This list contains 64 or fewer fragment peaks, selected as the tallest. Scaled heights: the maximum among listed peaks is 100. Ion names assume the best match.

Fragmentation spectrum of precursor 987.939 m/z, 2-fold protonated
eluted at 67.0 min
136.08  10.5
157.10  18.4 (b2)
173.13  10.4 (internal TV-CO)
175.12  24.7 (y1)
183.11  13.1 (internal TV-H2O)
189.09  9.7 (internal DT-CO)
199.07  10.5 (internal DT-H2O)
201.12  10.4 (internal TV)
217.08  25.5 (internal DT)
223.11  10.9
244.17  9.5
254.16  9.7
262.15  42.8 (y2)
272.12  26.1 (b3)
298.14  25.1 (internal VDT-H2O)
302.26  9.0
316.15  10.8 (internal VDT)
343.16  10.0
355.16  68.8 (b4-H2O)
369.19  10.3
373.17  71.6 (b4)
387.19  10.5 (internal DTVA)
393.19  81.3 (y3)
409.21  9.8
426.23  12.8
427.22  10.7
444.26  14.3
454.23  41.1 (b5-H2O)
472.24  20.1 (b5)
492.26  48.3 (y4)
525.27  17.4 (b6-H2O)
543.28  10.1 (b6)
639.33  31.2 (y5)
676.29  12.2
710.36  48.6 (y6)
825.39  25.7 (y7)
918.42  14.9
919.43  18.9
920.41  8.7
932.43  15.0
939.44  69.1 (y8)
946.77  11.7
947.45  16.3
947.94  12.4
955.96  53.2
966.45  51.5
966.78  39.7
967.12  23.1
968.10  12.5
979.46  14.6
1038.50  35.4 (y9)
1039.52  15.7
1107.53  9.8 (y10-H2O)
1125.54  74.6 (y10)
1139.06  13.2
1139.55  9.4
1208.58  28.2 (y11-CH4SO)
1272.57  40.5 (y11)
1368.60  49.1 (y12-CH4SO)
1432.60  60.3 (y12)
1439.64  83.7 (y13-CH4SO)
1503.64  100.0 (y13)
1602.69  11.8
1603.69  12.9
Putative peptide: GVDTVAC[+57.0215]M[+15.9949]SVNDAFVMSR
Estimated confidence: 99%
Formula: C80H131N23O29S3
Calculated monoisotopic mass: 1973.8645 Da
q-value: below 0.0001
Source protein: Peroxyredoxin (PRX5, D8LG20)
Residues: 113-130
Measured neutral mass: 1973.863 Da
Stretches of unproven order: G1-V2

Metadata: The biological source of the sample is Ectocarpus siliculosus. Conditions of this sample: strain: Ec32; material: histones from isolated nuclei; extract: acid-extracted histones, SDS-PAGE gel band, protease digest. Enzymatic digestion was performed using trypsin. For these measurements the instrument was Q Exactive HF-X and fragmentation was done by HCD.